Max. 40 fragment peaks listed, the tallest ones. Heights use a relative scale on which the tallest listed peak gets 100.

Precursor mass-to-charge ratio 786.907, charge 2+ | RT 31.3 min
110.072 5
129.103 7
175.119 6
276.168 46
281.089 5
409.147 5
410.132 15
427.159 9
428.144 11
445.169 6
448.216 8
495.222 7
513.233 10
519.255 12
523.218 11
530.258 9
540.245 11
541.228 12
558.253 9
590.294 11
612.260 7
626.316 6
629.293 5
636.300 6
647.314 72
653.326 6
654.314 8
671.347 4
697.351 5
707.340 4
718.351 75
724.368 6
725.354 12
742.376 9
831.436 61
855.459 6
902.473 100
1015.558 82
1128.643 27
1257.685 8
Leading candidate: GNGSEILALAGAAGDTR (very strong, 99%)
Mods: none; Formula: C64H109N21O25; Calculated monoisotopic mass: 1571.7903 Da; Protein: Hydroxyethylthiazole kinase (thiM, Q729I7); Order not fixed by the main ion series: G1-S4, G14-D15
Peak assignments:
175.119	y1
276.168	y2
427.159	b5-H2O
428.144	b5-NH3
445.169	b5
448.216	y4
519.255	y5
530.258	a6
540.245	b6-H2O
541.228	b6-NH3
558.253	b6
590.294	y6
647.314	y7
653.326	b7-H2O
654.314	b7-NH3
718.351	y8
724.368	b8-H2O
725.354	b8-NH3
742.376	b8
831.436	y9
855.459	b9
902.473	y10
1015.558	y11
1128.643	y12
1257.685	y13

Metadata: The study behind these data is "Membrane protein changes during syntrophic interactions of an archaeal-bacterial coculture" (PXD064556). The study covers Nitratidesulfovibrio vulgaris str. Hildenborough and Methanococcus maripaludis S2. The sample: material: whole cells; medium: CCMA medium, anaerobic, 37 °C; time: stationary phase. The digesting enzyme was trypsin. The fragmentation method was HCD, and the measurements were made on Orbitrap Exploris 480.